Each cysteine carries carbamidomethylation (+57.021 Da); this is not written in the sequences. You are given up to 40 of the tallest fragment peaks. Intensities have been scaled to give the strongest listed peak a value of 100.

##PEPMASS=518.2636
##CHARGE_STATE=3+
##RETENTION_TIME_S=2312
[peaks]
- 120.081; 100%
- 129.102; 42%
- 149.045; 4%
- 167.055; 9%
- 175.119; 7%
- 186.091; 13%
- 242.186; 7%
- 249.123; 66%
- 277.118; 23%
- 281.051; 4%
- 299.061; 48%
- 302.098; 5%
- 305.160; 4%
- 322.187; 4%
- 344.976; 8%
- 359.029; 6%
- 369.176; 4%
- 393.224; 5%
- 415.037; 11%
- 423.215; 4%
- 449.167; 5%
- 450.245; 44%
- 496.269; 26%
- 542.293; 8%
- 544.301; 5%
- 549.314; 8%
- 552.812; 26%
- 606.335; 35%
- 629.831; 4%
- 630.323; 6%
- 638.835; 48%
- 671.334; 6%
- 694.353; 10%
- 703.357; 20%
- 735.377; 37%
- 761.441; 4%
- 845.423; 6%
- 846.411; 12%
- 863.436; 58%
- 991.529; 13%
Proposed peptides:
- FEGDIKQEGVGAFR: very strong
Theoretical neutral mass: 1551.7682 Da | Share of listed intensity explained: 78% | Cleavages seen: 12 of 13 | Observed mass: 1551.769 Da | Residues whose order the peaks leave open: G3-D4
Fragment assignments: y1 175.119, y2 322.187, y3 393.224, y4 450.245, y5 549.314, y6 606.335, y7 735.377, y8 863.436, y9 991.529, y9^2+ 496.269, y10^2+ 552.812, y12^2+ 638.835, y13^2+ 703.357, b2 277.118, b4 449.167, y2-NH3 305.160, y8-H2O 845.423, y8-NH3 846.411, y8-H2O^2+ 423.215, y10-NH3^2+ 544.301, y12-H2O^2+ 629.831, y12-NH3^2+ 630.323, y13-H2O^2+ 694.353, a2 249.123, internal IK 242.186, internal EGD 302.098, imm(F) 120.081

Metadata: The sample was taken from Homo sapiens. Enzyme used for proteolysis: trypsin. Fragmentation technique: HCD.